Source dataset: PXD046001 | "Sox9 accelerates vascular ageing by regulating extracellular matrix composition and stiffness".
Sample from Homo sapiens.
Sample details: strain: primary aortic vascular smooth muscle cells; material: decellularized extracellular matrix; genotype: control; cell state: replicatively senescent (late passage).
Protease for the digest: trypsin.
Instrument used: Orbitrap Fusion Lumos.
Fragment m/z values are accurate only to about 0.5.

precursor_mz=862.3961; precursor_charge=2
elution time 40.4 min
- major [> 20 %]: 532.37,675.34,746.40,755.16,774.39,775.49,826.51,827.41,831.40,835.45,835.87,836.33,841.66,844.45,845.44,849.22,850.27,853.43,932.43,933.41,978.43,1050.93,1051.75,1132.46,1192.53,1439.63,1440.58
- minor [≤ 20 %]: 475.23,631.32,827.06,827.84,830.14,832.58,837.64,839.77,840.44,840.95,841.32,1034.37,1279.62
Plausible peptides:
#1 (+57.02)-NIC(+57.02)FTVWDVGGQDR | medium, 70%
#2 none of these | very low, 30%
Observed mass: 1722.778 Da
Ion assignments:
475.23  y_4
532.37  y_5
631.32  y_6
675.34  b_5-H2O
746.40  y_7
774.39  b_6-H2O
775.49  b_6-H2O isotope
853.43  precursor-H2O++
932.43  y_8
933.41  y_8 isotope
978.43  b_7
1132.46  y_10
1192.53  b_9
1279.62  y_11
1439.63  y_12
1440.58  y_12 isotope